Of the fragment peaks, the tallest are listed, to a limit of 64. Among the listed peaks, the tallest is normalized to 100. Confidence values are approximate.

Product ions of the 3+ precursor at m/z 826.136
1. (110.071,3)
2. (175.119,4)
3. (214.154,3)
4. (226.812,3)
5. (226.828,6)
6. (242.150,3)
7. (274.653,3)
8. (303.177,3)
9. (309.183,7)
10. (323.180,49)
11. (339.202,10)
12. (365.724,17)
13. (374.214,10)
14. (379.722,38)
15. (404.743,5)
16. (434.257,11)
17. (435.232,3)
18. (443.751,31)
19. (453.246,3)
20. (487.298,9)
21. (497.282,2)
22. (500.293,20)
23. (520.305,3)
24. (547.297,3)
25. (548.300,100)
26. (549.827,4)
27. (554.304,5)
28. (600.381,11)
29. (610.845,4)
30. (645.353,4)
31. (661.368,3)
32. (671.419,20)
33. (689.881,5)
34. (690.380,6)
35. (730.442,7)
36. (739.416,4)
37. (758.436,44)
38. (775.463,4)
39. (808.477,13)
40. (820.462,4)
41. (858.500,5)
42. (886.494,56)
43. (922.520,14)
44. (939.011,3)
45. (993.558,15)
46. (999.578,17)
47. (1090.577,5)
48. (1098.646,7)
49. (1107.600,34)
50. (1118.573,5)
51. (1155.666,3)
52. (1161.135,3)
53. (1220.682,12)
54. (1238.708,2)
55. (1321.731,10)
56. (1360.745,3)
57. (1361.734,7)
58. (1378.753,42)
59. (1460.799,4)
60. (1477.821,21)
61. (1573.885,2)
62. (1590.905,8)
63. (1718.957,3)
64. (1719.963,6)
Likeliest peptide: [TMTpro]-ENPLQIVGTINANHALLAQR
Match confidence: 0.99
Formula: C102[13C]7H183N31[15N]2O32 | Theoretical neutral mass: 2475.3882 Da | Share of listed intensity explained: 75% | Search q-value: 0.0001 | Measured neutral mass: 2475.386 Da | Residues the ladder does not order: none
Interpreted peaks: [(175.119, "y1"), (303.177, "y2"), (374.214, "y3"), (487.298, "y4"), (600.381, "y5"), (671.419, "y6"), (808.477, "y7"), (404.743, "y7++"), (922.520, "y8"), (993.558, "y9"), (497.282, "y9++"), (1107.600, "y10"), (554.304, "y10++"), (1220.682, "y11"), (610.845, "y11++"), (1321.731, "y12"), (661.368, "y12++"), (1378.753, "y13"), (689.881, "y13++"), (1477.821, "y14"), (739.416, "y14++"), (1590.905, "y15"), (1718.957, "y16"), (434.257, "b1"), (548.300, "b2"), (645.353, "b3"), (758.436, "b4"), (886.494, "b5"), (999.578, "b6"), (1098.646, "b7"), (1155.666, "b8"), (939.011, "b15++"), (453.246, "y8-NH3++"), (1090.577, "y10-NH3"), (1360.745, "y13-H2O"), (1361.734, "y13-NH3"), (1460.799, "y14-NH3"), (1573.885, "y15-NH3"), (1238.708, "b9-H2O"), (520.305, "a2"), (730.442, "a4"), (858.500, "a5"), (820.462, "p-NH3+++"), (214.154, "internal LQ-CO"), (242.150, "internal LQ"), (339.202, "internal PLQ"), (110.071, "imm H"), (690.380, "y13++ isotope"), (1719.963, "y16 isotope")]

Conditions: The digesting enzyme was trypsin. The peptides were measured on Orbitrap Fusion Lumos.